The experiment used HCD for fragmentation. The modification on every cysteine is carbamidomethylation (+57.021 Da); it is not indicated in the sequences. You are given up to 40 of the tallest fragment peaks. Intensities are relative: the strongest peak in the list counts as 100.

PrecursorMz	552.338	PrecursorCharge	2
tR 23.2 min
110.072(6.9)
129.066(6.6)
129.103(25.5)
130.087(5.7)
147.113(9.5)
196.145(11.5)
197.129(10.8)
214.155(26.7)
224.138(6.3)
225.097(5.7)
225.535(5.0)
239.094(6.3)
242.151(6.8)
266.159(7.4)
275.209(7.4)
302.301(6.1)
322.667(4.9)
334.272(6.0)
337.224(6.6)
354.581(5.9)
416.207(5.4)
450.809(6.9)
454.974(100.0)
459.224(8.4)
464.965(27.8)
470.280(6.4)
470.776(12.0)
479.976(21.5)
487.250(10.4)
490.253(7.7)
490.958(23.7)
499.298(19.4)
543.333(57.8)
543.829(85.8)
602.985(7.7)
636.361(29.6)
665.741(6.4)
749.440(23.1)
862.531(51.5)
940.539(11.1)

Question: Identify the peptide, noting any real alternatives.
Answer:
1) QILLHSHKK: 0.99

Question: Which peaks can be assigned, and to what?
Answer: 110.072 H immonium, 129.103 y1-H2O, 130.087 y1-NH3, 147.113 y1, 214.155 a2, 224.138 b2-H2O, 225.097 int. HS, 242.151 b2, 275.209 y2, 337.224 b3-H2O, 470.280 b8-H2O(2+), 470.776 b8-NH3(2+), 490.253 int. HSHK, 499.298 y4, 543.333 precursor-H2O(2+), 543.829 precursor-NH3(2+), 636.361 y5, 749.440 y6, 862.531 y7, 940.539 b8-NH3

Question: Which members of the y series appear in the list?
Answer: y1, y2, y4, y5, y6 and y7.